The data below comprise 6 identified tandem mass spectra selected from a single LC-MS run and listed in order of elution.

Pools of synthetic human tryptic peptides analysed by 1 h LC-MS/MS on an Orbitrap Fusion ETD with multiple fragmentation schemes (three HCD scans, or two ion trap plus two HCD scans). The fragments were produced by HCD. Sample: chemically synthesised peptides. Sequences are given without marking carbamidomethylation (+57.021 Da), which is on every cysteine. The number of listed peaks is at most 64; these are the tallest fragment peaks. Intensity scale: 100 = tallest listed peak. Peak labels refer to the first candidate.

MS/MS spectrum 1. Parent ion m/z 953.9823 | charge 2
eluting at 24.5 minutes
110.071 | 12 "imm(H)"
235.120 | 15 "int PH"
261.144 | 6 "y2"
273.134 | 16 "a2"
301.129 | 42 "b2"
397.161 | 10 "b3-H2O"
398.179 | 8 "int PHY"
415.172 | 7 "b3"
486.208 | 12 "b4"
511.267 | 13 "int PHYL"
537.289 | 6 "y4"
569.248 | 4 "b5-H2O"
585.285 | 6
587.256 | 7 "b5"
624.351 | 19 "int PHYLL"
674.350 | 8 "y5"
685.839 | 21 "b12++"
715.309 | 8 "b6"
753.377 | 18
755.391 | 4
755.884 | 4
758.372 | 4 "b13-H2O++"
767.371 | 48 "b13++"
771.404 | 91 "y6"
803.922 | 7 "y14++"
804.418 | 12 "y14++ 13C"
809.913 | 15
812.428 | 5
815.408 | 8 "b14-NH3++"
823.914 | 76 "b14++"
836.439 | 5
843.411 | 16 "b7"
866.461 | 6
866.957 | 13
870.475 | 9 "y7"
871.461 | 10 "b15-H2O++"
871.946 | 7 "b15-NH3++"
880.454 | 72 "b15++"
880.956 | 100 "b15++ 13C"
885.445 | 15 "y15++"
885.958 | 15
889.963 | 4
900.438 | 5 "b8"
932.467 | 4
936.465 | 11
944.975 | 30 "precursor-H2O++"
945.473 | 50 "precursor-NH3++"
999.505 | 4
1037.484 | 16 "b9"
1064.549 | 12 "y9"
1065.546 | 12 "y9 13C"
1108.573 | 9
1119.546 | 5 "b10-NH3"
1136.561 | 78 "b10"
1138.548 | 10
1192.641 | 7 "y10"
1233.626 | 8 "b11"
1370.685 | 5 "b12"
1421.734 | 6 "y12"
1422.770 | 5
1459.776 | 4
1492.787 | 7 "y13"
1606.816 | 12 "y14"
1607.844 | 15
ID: HYNATQKGHVPHYLLE [very strong]
Modifications: none | Formula: C87H127N25O24 | Order taken from the database: none

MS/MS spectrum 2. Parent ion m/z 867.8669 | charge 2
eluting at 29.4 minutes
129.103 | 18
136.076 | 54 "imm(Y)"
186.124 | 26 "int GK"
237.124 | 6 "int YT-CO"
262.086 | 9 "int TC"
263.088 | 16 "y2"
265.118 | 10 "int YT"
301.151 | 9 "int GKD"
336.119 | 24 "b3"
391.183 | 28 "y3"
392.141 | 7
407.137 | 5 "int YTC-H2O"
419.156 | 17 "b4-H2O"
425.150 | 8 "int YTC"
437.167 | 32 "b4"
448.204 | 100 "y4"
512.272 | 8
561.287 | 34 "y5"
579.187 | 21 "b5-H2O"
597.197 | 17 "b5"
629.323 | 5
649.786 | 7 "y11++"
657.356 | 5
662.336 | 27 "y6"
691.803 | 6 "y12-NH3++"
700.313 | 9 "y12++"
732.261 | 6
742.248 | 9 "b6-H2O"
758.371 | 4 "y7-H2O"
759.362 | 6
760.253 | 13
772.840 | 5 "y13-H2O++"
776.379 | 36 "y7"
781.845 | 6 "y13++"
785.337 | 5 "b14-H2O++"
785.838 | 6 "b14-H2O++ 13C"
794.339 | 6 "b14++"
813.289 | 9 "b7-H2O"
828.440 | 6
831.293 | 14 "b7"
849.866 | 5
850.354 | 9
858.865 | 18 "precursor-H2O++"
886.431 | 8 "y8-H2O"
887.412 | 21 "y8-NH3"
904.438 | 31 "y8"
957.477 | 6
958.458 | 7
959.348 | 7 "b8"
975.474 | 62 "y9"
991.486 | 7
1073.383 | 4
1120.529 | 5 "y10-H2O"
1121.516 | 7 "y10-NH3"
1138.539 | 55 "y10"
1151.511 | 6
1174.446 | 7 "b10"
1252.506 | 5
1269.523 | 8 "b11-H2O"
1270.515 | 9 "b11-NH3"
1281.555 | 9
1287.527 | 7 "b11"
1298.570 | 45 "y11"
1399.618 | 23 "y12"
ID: GDYTCYAQNTLGKDE [very strong]
Modifications: only the fixed ones | Formula: C72H107N19O29S | Order taken from the database: G1-D2

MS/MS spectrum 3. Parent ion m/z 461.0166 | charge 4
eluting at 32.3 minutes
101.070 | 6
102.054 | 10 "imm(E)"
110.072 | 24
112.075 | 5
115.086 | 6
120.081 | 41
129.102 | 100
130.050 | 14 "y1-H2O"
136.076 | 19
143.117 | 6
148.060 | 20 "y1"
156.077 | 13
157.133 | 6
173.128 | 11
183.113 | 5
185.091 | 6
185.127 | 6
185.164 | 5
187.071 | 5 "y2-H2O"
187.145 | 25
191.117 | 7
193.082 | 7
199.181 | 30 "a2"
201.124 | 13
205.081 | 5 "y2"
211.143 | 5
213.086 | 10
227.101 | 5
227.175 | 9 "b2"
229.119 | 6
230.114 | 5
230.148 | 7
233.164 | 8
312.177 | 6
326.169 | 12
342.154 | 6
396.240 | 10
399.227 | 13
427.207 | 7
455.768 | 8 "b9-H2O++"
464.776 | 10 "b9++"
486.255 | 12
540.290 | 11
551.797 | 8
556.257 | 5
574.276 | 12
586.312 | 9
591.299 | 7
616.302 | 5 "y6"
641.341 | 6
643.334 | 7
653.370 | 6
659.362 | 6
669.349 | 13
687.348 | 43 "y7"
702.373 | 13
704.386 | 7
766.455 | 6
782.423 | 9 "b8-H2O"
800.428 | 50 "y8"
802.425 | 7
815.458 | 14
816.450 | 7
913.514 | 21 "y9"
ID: LLGRGMATKLLARPGTGE [strong]
Modifications: none | Formula: C79H141N25O23S | Order taken from the database: G3-K9, R13-T16

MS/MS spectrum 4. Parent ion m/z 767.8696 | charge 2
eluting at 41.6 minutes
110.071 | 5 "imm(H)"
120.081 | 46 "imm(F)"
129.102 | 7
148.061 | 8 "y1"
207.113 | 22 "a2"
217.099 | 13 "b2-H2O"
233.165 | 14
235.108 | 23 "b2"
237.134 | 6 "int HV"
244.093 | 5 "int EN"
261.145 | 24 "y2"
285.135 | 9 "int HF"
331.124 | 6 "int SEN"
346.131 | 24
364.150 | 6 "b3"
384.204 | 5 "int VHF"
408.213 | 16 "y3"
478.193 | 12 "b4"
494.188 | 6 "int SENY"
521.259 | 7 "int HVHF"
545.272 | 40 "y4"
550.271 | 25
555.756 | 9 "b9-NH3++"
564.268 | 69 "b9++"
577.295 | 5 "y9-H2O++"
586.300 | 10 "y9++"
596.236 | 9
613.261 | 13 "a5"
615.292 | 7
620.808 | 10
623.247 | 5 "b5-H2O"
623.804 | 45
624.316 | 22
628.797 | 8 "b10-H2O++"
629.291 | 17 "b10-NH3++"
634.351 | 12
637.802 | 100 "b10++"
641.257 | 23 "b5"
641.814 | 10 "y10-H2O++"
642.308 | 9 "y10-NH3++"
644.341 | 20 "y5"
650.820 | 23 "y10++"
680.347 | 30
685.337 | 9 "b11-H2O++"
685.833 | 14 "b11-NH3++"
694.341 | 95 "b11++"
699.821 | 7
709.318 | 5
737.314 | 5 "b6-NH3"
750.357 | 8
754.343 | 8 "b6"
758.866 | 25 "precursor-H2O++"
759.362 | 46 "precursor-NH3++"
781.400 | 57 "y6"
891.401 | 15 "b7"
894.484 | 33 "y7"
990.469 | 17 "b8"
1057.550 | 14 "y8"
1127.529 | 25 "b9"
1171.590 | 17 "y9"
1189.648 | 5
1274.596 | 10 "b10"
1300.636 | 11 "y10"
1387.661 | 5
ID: FSENYIHVHFLE [very strong]
Modifications: none | Formula: C73H99N17O20 | Order taken from the database: F1-S2

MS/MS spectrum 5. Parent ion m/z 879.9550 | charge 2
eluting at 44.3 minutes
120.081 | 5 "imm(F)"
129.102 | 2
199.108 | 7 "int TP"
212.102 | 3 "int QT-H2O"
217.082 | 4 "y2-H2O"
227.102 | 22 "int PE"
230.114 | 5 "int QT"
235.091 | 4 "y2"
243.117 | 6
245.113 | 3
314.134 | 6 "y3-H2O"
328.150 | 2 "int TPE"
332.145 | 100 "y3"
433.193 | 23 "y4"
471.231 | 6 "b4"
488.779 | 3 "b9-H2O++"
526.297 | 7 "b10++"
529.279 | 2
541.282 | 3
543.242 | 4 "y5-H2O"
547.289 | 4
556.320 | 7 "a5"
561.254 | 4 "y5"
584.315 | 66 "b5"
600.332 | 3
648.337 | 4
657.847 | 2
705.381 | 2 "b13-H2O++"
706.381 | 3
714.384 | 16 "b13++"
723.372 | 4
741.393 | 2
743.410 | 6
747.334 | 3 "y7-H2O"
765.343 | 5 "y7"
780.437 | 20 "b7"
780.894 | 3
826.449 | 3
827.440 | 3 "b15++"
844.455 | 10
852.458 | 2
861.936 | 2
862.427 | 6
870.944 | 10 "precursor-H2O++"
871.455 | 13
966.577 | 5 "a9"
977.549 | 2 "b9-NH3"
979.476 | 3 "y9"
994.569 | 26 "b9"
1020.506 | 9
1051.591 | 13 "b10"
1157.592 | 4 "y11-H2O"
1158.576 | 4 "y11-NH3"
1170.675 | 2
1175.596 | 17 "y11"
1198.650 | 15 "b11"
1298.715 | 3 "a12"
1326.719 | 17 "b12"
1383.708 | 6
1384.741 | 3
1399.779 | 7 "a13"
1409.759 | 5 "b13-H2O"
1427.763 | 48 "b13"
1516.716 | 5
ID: RNEALPVTLGFQTPES [very strong]
Modifications: none | Formula: C77H123N21O26 | Order taken from the database: R1-A4, P6-V7, T8-L9

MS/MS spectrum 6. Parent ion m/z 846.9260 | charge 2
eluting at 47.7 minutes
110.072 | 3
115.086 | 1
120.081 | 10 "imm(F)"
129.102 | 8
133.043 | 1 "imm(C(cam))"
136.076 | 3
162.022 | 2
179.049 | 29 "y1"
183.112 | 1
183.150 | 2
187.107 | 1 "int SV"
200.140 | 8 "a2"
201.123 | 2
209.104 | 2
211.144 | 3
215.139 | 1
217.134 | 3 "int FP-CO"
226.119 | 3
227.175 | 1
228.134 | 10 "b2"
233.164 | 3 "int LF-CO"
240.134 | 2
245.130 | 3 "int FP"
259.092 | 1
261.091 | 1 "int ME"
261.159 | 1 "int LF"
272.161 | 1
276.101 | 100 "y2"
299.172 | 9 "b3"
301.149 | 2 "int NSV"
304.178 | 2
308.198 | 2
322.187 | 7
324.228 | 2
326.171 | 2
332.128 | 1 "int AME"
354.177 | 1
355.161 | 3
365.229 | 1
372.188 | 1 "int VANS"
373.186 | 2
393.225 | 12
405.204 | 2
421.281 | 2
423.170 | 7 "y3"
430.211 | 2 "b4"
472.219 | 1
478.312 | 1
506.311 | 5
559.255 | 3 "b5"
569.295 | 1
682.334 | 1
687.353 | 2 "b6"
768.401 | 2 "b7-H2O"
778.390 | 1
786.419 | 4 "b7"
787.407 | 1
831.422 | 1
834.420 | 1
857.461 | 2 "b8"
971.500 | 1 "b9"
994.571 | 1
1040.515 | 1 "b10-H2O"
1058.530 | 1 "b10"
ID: NLAMEKVANSVLFPC [very strong]
Modifications: only the fixed ones | Formula: C74H121N19O22S2 | Order taken from the database: N1-L2, V11-L12